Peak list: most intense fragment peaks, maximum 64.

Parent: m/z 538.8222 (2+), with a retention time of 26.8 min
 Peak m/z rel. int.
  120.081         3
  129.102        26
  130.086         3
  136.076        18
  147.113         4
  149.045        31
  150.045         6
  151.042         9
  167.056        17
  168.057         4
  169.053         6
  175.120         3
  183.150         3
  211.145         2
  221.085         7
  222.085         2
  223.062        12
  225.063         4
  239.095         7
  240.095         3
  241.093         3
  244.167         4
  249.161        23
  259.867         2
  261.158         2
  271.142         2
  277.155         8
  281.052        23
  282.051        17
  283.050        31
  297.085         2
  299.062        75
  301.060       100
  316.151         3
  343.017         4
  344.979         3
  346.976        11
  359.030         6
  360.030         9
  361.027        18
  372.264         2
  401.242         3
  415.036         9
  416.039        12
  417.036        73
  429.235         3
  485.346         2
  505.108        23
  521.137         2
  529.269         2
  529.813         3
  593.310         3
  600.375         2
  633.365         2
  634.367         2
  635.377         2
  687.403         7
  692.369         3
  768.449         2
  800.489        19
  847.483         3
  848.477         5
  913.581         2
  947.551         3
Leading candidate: YILSDIKPK - 0.90
Modified residues: none; Chemical formula: C51H85N11O14; Precursor error: +1.9 ppm; Explained intensity: 17%; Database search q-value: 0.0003; Measured neutral mass: 1075.630 Da; Order taken from the database: none
Marked peaks: 147.113 = y1 | 244.167 = y2 | 372.264 = y3 | 485.346 = y4 | 600.375 = y5 | 687.403 = y6 | 800.489 = y7 | 913.581 = y8 | 277.155 = b2 | 129.102 = y1-H2O | 130.086 = y1-NH3 | 249.161 = a2 | 529.813 = prec-H2O++ | 136.076 = imm(Y)

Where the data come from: Peptides were generated by digestion with trypsin. Spectra were acquired by HCD fragmentation; the instrument was LTQ Orbitrap Elite.